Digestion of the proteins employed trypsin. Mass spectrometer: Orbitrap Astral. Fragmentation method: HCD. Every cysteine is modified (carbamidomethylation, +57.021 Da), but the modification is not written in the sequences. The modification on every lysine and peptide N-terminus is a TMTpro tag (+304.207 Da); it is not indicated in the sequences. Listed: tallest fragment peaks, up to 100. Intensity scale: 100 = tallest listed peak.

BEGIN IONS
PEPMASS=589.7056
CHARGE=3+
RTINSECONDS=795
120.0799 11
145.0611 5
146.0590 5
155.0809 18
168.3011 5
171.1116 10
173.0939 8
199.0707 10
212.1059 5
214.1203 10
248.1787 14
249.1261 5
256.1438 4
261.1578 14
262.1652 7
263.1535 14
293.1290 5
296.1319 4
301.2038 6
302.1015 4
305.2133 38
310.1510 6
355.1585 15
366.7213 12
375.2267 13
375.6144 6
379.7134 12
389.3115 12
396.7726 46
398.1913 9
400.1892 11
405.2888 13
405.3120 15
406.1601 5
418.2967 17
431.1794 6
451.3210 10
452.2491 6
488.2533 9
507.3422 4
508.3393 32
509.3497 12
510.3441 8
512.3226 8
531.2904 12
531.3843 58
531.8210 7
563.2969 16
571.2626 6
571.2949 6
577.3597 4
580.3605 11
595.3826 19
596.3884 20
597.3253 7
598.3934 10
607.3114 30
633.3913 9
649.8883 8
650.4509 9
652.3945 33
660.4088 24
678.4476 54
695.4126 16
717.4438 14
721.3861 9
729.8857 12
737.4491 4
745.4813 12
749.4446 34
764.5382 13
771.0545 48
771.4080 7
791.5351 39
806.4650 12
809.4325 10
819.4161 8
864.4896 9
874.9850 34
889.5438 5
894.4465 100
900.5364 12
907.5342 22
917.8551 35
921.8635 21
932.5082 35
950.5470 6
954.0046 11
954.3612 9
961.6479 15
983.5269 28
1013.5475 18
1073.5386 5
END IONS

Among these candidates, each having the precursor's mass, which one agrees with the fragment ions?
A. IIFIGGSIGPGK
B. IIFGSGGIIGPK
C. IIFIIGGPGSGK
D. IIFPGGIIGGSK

Choice C, IIFIIGGPGSGK.

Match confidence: 99%
Explained peaks: imm. F = 120.0799; tag ion = 305.2133; y5-NH3++ = 366.7213; y5++ = 375.2267; b1 = 418.2967; y1 = 451.3210; y2 = 508.3393; b2 = 531.3843; y3-H2O = 577.3597; y3 = 595.3826; a3 = 650.4509; y4 = 652.3945; b3 = 678.4476; y5 = 749.4446; b4 = 791.5351; y6 = 806.4650; b6 = 961.6479